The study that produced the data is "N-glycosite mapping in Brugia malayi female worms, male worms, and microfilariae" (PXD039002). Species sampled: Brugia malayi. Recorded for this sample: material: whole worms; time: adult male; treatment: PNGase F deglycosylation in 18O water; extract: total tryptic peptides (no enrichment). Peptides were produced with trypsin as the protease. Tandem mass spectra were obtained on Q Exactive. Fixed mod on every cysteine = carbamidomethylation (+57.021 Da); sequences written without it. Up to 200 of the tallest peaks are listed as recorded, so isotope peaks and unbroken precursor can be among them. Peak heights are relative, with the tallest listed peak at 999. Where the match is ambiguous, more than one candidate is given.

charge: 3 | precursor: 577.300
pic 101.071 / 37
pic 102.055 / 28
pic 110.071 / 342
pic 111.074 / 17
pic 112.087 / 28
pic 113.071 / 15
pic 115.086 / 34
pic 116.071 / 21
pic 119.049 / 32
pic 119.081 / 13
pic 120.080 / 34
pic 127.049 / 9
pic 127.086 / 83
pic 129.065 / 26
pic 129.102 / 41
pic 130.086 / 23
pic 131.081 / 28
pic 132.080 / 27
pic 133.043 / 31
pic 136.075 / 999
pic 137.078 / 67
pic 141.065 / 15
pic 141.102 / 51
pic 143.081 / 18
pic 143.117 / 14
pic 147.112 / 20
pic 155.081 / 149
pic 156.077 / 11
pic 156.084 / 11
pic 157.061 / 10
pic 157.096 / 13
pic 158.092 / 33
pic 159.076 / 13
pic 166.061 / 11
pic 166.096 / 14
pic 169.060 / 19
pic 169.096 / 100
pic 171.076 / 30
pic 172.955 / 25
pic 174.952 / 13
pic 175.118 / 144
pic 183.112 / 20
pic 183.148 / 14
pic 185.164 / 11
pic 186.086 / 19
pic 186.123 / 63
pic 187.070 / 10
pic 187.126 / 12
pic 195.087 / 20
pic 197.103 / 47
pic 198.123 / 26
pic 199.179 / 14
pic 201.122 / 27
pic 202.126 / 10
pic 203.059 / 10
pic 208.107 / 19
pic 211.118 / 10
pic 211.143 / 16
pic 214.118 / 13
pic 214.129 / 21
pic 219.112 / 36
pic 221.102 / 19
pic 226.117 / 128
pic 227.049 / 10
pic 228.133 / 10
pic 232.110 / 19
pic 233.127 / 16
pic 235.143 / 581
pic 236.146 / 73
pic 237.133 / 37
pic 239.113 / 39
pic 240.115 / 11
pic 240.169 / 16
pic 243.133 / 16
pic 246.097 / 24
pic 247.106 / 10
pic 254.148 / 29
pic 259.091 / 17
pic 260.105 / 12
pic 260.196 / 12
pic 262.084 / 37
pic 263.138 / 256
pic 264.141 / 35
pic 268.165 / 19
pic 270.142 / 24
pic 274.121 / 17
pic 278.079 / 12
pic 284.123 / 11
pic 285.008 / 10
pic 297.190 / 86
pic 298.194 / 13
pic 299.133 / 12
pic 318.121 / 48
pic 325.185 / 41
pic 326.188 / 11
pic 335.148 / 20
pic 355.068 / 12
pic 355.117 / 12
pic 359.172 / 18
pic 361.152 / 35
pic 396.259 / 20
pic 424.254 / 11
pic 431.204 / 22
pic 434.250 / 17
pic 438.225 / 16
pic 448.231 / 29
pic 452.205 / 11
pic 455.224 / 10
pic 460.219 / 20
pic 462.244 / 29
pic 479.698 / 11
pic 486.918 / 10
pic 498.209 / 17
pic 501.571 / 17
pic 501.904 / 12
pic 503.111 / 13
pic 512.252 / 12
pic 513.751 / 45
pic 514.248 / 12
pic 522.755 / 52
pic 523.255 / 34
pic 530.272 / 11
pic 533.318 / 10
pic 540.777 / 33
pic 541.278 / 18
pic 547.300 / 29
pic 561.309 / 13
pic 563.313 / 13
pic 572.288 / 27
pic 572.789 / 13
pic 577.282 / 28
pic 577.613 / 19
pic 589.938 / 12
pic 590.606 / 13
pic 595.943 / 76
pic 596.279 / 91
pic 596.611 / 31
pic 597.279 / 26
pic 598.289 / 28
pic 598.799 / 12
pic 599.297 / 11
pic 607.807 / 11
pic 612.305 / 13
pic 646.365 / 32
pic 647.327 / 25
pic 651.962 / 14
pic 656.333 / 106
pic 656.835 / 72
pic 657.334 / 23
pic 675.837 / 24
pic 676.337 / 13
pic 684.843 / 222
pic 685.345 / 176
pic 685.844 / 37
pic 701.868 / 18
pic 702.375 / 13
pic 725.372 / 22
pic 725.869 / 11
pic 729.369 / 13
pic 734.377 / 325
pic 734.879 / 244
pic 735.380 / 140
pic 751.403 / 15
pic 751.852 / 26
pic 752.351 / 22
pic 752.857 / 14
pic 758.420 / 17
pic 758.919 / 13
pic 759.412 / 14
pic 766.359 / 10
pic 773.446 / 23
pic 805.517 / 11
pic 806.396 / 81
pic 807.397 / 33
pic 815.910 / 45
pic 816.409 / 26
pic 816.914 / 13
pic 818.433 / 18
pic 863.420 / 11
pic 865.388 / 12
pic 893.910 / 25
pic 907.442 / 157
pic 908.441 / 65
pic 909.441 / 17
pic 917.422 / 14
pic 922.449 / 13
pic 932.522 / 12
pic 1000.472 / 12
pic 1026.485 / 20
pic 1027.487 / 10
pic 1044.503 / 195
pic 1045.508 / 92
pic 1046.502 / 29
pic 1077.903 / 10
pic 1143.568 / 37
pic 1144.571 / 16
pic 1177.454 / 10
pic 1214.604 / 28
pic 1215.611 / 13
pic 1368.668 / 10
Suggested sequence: VYVGPAVHTCVVLCR
P(correct): 0.99
Elemental formula: C76H124N22O20S2
Monoisotopic mass: 1728.8804 Da
Explained intensity: 73%
From protein: Bm2657 (Bm2657, A0A0H5S380)
Organism: Brugia malayi
Observed mass: 1728.878 Da
Residues the ladder does not order: none
Peak labels: {"175.118": "y(1)", "335.148": "y(2)", "448.231": "y(3)", "547.300": "y(4)", "646.365": "y(5)", "806.396": "y(6)", "907.442": "y(7)", "1044.503": "y(8)", "522.755": "y(8)^2", "1143.568": "y(9)", "572.288": "y(9)^2", "1214.604": "y(10)", "607.807": "y(10)^2", "656.333": "y(11)^2", "1368.668": "y(12)", "684.843": "y(12)^2", "734.377": "y(13)^2", "815.910": "y(14)^2", "263.138": "b(2)", "158.092": "y(1)-NH3", "318.121": "y(2)-NH3", "431.204": "y(3)-NH3", "530.272": "y(4)-NH3", "1026.485": "y(8)-H2O", "513.751": "y(8)-H2O^2", "598.799": "y(10)-H2O^2", "647.327": "y(11)-H2O^2", "675.837": "y(12)-H2O^2", "725.372": "y(13)-H2O^2", "235.143": "a(2)", "127.086": "int. GP-CO", "129.102": "int. VG-CO", "141.102": "int. PA-CO", "155.081": "int. GP", "157.096": "int. VG", "169.096": "int. PA", "211.118": "int. HT-CO", "221.102": "int. HT-H2O", "226.117": "int. GPA", "232.110": "int. CV-CO", "237.133": "int. VH", "239.113": "int. HT", "254.148": "int. VGP", "260.105": "int. CV", "262.084": "int. TC", "268.165": "int. PAV", "274.121": "int. LC", "325.185": "int. VGPA", "359.172": "int. CVV", "361.152": "int. TCV", "460.219": "int. TCVV", "498.209": "int. VHTC", "110.071": "imm. H", "112.087": "imm. R-NH3", "133.043": "imm. C(cam)", "136.075": "imm. Y", "111.074": "imm. H isotope", "137.078": "imm. Y isotope", "156.084": "int. GP isotope", "236.146": "a(2) isotope", "240.115": "int. HT isotope", "264.141": "b(2) isotope", "326.188": "int. VGPA isotope", "514.248": "y(8)-H2O^2 isotope", "523.255": "y(8)^2 isotope", "572.789": "y(9)^2 isotope", "599.297": "y(10)-H2O^2 isotope", "656.835": "y(11)^2 isotope", "657.334": "y(11)^2 2nd isotope", "676.337": "y(12)-H2O^2 isotope", "685.345": "y(12)^2 isotope", "685.844": "y(12)^2 2nd isotope", "725.869": "y(13)-H2O^2 isotope", "734.879": "y(13)^2 isotope", "735.380": "y(13)^2 2nd isotope", "807.397": "y(6) isotope", "816.409": "y(14)^2 isotope", "816.914": "y(14)^2 2nd isotope", "908.441": "y(7) isotope", "909.441": "y(7) 2nd isotope", "1027.487": "y(8)-H2O isotope", "1045.508": "y(8) isotope", "1144.571": "y(9) isotope", "1215.611": "y(10) isotope"}